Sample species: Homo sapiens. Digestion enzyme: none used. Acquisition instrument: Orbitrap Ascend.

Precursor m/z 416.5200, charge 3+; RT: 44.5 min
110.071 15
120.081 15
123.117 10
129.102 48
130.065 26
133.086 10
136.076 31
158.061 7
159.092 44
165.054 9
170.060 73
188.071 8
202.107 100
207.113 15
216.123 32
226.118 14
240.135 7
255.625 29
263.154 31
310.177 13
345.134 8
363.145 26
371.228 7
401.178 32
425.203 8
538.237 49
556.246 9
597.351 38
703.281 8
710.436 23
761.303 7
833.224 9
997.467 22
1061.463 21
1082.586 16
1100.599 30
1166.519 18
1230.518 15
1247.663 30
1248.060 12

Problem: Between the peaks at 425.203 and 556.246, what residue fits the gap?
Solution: Delta = 131.043; match: methionine (M) (residue mass 131.040).

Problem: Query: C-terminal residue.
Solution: Tyrosine [Y].

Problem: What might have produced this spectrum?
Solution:
* WTEKM(ox)MDKY | 95%
* WTEKMM(ox)DKY | 5%

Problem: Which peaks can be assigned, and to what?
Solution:
  136.076 imm Y
  159.092 imm W
  310.177 y2
  425.203 y3
  538.237 y4-H2O
  556.246 y4
  703.281 y5
  997.467 y8-CH4SO
  1061.463 y8
Probably co-isolated: REDHLFRKF (3+, m/z 416.56): b3 401.178, y4 597.351, y5 710.436, b8 1082.586